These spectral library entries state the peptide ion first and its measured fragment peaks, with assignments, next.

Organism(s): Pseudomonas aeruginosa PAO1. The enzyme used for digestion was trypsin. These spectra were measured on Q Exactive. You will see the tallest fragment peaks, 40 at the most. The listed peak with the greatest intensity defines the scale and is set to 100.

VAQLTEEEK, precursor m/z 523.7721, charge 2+
171.113 19 b2
183.076 3
183.113 4
196.144 3
197.128 6
200.103 10 int. AQ
200.139 13
209.091 3
226.118 17
231.097 4 int. TE
235.144 37
243.145 12
244.129 23
258.145 9 y2-H2O
259.092 4 int. EE
261.156 100
263.139 23
276.155 17 y2
299.171 14 b3
360.141 3 int. TEE
360.224 16
377.182 11
387.190 11 y3-H2O
405.199 10 y3
429.712 20 y7-H2O++
475.263 3
489.183 3 int. TEEE
516.235 3 y4-H2O
534.242 13 y4
584.260 3
604.302 3
635.287 32 y5
712.317 2
733.347 6
748.372 35 y6
820.379 23
858.421 4 y7-H2O
859.404 18 y7-NH3
876.434 16 y7
947.465 20 y8
Estimated probability: 0.99